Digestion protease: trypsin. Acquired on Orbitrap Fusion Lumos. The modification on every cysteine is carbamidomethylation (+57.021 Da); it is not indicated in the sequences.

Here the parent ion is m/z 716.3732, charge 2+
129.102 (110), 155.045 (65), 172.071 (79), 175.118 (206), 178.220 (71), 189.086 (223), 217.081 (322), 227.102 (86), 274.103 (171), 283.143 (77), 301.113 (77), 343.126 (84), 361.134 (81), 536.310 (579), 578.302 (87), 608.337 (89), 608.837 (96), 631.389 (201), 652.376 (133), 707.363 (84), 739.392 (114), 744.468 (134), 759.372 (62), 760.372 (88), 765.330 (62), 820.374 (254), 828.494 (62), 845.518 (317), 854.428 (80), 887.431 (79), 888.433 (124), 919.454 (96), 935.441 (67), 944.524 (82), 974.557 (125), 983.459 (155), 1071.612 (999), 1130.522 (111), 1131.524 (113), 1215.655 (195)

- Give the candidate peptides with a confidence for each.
  SEGSPETLTNLRK, 99%

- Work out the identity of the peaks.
    631.389 y5
  744.468 y6
  845.518 y7
  974.557 y8
  1071.612 y9
  536.310 y9^2
  1215.655 y11
  608.337 y11^2
  217.081 b2
  274.103 b3
  361.134 b4
  129.102 y1-18
  828.494 y7-17
  343.126 b4-18
  189.086 a2
  707.363 prec-18^2
  227.102 int(PE)
  608.837 y11^2 isotope

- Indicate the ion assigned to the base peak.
  m/z 1071.612 corresponds to y9, i.e. the last 9 residues (PETLTNLRK), charge 1+.

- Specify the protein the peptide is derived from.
  Very-long-chain (3R)-3-hydroxyacyl-CoA dehydratase 3 (HACD3, Q9P035), residues 135 to 147.

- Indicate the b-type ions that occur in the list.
  b2, b3 and b4.